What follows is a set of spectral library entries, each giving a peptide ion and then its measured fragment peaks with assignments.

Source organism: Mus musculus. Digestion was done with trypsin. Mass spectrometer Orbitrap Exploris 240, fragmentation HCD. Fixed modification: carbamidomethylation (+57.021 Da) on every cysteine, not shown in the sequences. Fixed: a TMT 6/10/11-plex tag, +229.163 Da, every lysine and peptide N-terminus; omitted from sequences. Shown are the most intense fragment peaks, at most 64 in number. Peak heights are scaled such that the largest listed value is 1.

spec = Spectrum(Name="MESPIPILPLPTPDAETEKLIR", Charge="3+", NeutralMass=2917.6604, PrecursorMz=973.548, mz_values=[171.110, 175.116, 183.146, 199.105, 211.141, 228.104, 230.166, 308.193, 323.670, 324.223, 328.663, 333.211, 337.668, 361.205, 394.209, 421.274, 428.738, 442.735, 462.251, 490.246, 494.813, 549.281, 559.267, 577.276, 594.852, 612.329, 644.317, 656.317, 674.326, 700.889, 751.414, 756.406, 758.532, 759.415, 769.400, 786.406, 787.409, 790.932, 799.938, 856.476, 884.460, 905.004, 969.548, 988.618, 997.542, 1082.630, 1110.624, 1117.659, 1188.695, 1198.591, 1246.652, 1303.724, 1311.683, 1383.747, 1400.771, 1424.762, 1444.754, 1501.819, 1554.840, 1580.862, 1581.849, 1598.868, 1711.950, 1809.000], intensity_values=[0.04, 0.05, 0.27, 0.04, 0.24, 0.02, 0.07, 0.02, 0.03, 0.06, 0.03, 0.02, 0.05, 0.04, 0.02, 0.03, 0.02, 0.12, 0.03, 0.12, 0.02, 0.02, 0.07, 0.25, 0.11, 0.07, 0.03, 0.03, 0.05, 0.20, 0.03, 0.02, 0.05, 0.21, 0.03, 0.03, 1.00, 0.02, 0.17, 0.02, 0.05, 0.03, 0.10, 0.05, 0.29, 0.03, 0.18, 0.02, 0.16, 0.02, 0.02, 0.02, 0.02, 0.02, 0.20, 0.02, 0.02, 0.04, 0.02, 0.02, 0.04, 0.28, 0.03, 0.14], assignment=["int PT-CO", "y1", "int PI-CO", "int PT", "int PI", "", "whole tag", "int PIP", "", "int IPI", "", "a1", "", "b1", "", "int PIPI", "", "", "a2", "b2", "y6++", "a3", "b3-H2O", "b3", "y8++", "", "", "b4-H2O", "b4", "y10++", "y11++", "", "y4", "a5", "b5-H2O", "", "b5", "y12-H2O++", "y12++", "y13++", "b6", "y14++", "a7", "y6", "b7", "a8", "b8", "y7", "y8", "", "", "y9", "", "y10-NH3", "y10", "", "", "y11", "", "y12-H2O", "y12-NH3", "y12", "y13", "y14"])
Confidence: 99%

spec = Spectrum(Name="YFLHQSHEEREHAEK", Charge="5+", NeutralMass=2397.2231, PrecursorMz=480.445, mz_values=[110.070, 120.079, 135.551, 136.074, 164.181, 186.758, 187.468, 206.461, 228.100, 228.108, 230.167, 323.818, 330.128, 350.248, 376.270, 389.646, 393.228, 400.768, 439.077, 456.968, 487.480, 505.311, 512.301, 521.908, 525.248, 531.924, 540.293, 553.606, 576.346, 582.612, 625.380, 628.815, 653.377, 697.345, 768.312, 1086.713, 1305.630, 1716.510, 2105.243], intensity_values=[1.00, 0.08, 0.07, 0.08, 0.06, 0.06, 0.05, 0.06, 0.09, 0.09, 0.19, 0.06, 0.05, 0.06, 0.34, 0.05, 0.26, 0.06, 0.06, 0.07, 0.06, 0.22, 0.10, 0.06, 0.07, 0.08, 0.35, 0.08, 0.17, 0.07, 0.07, 0.14, 0.34, 0.06, 0.08, 0.06, 0.06, 0.08, 0.07], assignment=["Imm-H", "Imm-F", "", "Imm-Y", "", "", "", "", "", "", "whole tag", "", "", "", "y1", "", "b1", "", "", "", "", "y2", "a2", "", "", "", "b2", "", "y3", "y12+++", "a3", "y8++", "b3", "y9++", "", "", "", "", ""])
Confidence: 99%

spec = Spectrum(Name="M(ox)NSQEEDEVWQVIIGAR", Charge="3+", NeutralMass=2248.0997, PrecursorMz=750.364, mz_values=[110.070, 120.079, 132.079, 136.074, 158.090, 159.089, 170.057, 175.116, 187.084, 200.136, 204.110, 213.083, 227.063, 228.099, 228.109, 228.131, 229.125, 230.166, 241.078, 245.073, 246.152, 248.176, 280.634, 286.147, 289.640, 298.114, 303.173, 315.140, 356.103, 374.114, 376.270, 399.228, 414.207, 416.255, 418.189, 491.241, 505.310, 514.274, 529.337, 578.272, 614.337, 618.391, 628.404, 642.331, 706.326, 734.416, 738.389, 739.434, 743.373, 756.459, 771.372, 809.429, 835.368, 900.410, 942.535, 964.412, 1015.435, 1041.605, 1079.434, 1116.481, 1144.476, 1208.473, 1243.547, 1307.537], intensity_values=[0.16, 0.40, 0.12, 0.21, 0.13, 0.98, 0.18, 0.42, 0.08, 0.09, 0.10, 0.08, 0.11, 0.07, 0.08, 0.11, 0.07, 0.38, 0.13, 0.24, 0.09, 0.16, 0.07, 0.16, 0.11, 0.16, 0.39, 0.33, 0.16, 0.10, 0.29, 0.11, 0.12, 0.36, 0.11, 0.24, 0.20, 0.09, 0.62, 0.28, 0.07, 0.08, 0.75, 0.18, 0.47, 0.10, 0.09, 0.29, 0.08, 0.66, 0.19, 0.07, 0.42, 0.10, 1.00, 0.14, 0.45, 0.13, 0.26, 0.14, 0.47, 0.45, 0.11, 0.27], assignment=["", "", "", "", "y1-NH3", "Imm-W", "", "y1", "", "int QV-CO", "", "", "int ED-H2O", "", "", "int QV", "y2-NH3", "whole tag", "", "int ED", "y2", "", "", "y3-NH3", "", "", "y3", "int WQ", "int EED-H2O", "int EED", "", "y4-NH3", "int VWQ", "y4", "", "b2", "", "b3-CH4SO", "y5", "b3", "", "", "y6", "b4-CH4SO", "b4", "", "", "y7-NH3", "", "y7", "b5-CH4SO", "", "b5", "b6-CH4SO", "y8", "b6", "b7-CH4SO", "y9", "b7", "", "b8-CH4SO", "b8", "b9-CH4SO", "b9"])
Confidence: 99%